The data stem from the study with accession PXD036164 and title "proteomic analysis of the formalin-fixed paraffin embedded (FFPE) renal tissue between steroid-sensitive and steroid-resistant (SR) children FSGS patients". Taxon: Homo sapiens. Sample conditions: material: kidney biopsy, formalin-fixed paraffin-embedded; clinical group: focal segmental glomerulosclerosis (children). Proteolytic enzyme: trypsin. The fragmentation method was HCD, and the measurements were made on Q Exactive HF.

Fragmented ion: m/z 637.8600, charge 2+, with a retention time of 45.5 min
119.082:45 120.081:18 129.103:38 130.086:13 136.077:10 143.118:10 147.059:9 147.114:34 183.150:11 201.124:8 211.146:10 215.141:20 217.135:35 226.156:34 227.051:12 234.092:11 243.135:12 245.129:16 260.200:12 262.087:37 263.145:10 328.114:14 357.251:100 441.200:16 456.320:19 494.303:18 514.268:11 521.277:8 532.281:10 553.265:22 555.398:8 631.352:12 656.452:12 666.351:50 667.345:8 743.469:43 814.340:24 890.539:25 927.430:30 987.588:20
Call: LEEGVLLSWTK, 0.90
Formula: C59H95N13O18
Monoisotopic mass: 1273.6918 Da
Precursor error: +10.7 ppm
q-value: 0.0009
Taxon: Homo sapiens
Stretches of unproven order: L1-E2, E3-L7, S8-T10
Identified fragments: y1 (147.114), y4 (521.277), b2 (243.135), y1-H2O (129.103), y1-NH3 (130.086), a2 (215.141)
Probable co-eluting peptide: TC[Carbamidomethyl]PKPDDLPFSTVVPLK (3+), giving b2 (262.087), y3 (357.251), y4 (456.320), y7 (743.469), b7 (814.340), y8 (890.539), b8 (927.430), y9 (987.588)